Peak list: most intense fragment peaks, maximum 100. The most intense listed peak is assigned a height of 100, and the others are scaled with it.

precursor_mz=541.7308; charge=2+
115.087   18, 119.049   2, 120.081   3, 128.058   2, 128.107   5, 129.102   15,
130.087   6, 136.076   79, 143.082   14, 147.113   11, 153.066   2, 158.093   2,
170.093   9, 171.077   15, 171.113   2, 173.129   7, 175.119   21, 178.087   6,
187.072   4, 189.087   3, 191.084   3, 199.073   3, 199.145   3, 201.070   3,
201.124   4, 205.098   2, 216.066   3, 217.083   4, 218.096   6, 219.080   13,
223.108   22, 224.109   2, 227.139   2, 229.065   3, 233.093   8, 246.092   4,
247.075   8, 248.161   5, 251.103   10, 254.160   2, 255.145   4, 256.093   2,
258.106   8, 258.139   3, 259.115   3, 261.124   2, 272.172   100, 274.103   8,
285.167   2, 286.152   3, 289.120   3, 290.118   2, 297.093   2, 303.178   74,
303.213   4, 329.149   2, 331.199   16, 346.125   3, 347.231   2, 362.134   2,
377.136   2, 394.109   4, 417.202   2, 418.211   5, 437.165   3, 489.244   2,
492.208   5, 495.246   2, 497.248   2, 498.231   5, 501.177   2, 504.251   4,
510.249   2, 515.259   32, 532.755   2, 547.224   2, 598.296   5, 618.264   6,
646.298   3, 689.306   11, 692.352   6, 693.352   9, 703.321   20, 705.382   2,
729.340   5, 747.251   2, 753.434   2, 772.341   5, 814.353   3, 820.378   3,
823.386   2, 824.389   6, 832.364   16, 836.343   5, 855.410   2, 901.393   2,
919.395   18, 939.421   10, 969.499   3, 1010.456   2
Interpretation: YSEGMPN(deam)QR
Chance of being right: 99%
Mods: deamidation on N7
Formula: C44H67N13O17S
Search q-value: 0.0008
Protein's organism: Bombyx mori
Observed mass: 1081.447 Da
Ions assigned: 136.076 (immonium Y); 303.178 (y2); 515.259 (y4); 223.108 (a2); 175.119 (y1); 703.321 (y6); 919.395 (y8); 832.364 (y7); 251.103 (b2); 274.103 (SEG internal); 233.093 (b2-18); 498.231 (y4-17); 217.083 (SE internal); 187.072 (EG internal); 646.298 (y5); 286.152 (y2-17); 189.087 (SE-28 internal); 814.353 (y7-18); 437.165 (b4); 199.073 (SE-18 internal); 362.134 (b3-18); 285.167 (y2-18); 158.093 (y1-17); 901.393 (y8-18); 497.248 (y4-18); 256.093 (SEG-18 internal)

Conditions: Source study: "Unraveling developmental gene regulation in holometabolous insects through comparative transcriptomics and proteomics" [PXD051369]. The biological source of the sample is Bombyx mori. Recorded for this sample: material: whole animal; time: pupa, day 3 post-pupation; stage: pupa. The proteins underwent trypsin digestion. Data were collected with HCD fragmentation on Orbitrap Exploris 480.